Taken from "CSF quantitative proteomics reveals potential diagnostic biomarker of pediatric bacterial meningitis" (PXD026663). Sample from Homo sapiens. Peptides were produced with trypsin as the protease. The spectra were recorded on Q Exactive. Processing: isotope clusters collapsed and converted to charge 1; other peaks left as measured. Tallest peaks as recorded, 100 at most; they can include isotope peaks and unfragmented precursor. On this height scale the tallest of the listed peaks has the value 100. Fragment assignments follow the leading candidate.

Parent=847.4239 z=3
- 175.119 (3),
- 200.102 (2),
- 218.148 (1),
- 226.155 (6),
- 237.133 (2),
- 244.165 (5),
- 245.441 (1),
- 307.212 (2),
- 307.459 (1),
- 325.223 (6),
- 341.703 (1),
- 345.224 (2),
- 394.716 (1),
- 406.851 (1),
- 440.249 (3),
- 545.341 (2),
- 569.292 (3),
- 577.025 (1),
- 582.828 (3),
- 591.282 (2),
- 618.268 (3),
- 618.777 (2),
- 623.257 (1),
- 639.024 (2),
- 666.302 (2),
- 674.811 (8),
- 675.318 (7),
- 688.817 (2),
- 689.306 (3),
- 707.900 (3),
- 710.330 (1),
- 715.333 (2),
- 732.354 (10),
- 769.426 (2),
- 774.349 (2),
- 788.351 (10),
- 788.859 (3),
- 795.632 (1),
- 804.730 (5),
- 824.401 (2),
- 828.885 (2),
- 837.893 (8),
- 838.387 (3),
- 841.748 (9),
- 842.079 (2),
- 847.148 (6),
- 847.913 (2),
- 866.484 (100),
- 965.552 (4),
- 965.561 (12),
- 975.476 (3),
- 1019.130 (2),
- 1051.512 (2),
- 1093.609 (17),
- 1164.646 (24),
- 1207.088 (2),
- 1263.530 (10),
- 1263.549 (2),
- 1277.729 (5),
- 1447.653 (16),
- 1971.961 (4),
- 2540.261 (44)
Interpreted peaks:
* 175.12 = y1
* 345.22 = y3
* 545.34 = y5
* 341.70 = y6^2+
* 769.43 = y7
* 866.48 = y8
* 965.55 = y9
* 1093.61 = y10
* 1164.65 = y11
* 582.83 = y11^2+
* 1277.73 = y12
* 707.90 = y13^2+
* 1971.96 = y17
* 226.16 = b2
* 325.22 = b3
* 440.25 = b4
* 569.29 = b5
* 732.35 = b6
* 975.48 = b8
* 1263.53 = b10
* 688.82 = b11^2+
* 1447.65 = b12
* 788.35 = b13^2+
* 837.89 = b14^2+
* 307.21 = b3-H2O
* 715.33 = b6-NH3
* 623.26 = b10-H2O^2+
* 828.89 = b14-H2O^2+
* 841.75 = precursor-NH3^3+
* 2540.26 = precursor
* 200.10 = int(AQ)
* 788.86 = b13^2+ isotope
* 838.39 = b14^2+ isotope
* 842.08 = precursor-NH3^3+ isotope
Rank 1: KPVDEYKDC(triox)HLAQVPSHTVVAR
Confidence: 90%
Other contenders: -
PTMs: trioxidation on C9; Elemental formula: C109H174N32O36S; Error: +0.4 ppm; Share of listed intensity explained: 79%; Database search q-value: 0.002; Protein match: Serotransferrin (TF, P02787); Protein positions: 252-273; Precursor neutral mass: 2539.250 Da; Order not shown by the fragments: K1-P2, K7-D8, T18-V19, V20-A21